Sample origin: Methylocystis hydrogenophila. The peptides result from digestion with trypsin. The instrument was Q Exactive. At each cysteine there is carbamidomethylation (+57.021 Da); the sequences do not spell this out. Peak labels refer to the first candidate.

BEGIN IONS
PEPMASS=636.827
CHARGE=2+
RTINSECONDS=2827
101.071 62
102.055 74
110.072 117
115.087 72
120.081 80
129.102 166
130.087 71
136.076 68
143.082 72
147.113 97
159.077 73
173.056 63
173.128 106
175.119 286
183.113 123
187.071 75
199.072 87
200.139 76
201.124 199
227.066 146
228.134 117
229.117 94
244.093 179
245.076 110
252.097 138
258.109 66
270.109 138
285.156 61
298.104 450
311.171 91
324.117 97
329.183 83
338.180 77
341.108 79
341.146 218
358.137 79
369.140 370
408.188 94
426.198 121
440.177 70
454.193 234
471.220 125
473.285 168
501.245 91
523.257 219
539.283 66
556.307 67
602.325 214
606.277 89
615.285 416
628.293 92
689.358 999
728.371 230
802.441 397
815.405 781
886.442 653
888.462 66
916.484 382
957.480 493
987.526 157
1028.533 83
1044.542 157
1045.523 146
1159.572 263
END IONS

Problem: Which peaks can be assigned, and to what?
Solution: y1 +R at 175.119, y4 +ANL at 473.285, y5 +E at 602.325, y6 +S at 689.358, y7 +L at 802.441, y8 +N at 916.484, y9 +A at 987.526, y10 +G at 1044.542, y11 +D at 1159.572, b2 +LD at 229.117, b5 +GAN at 471.220, b5-NH3 at 454.193, a2 at 201.124, int DGA at 244.093, int DGAN at 358.137, Imm-E at 102.055

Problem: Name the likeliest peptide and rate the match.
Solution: {"LDGANLSEANLR": "high"}

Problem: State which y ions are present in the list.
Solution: y1, y4, y5, y6, y7, y8, y9, y10 and y11.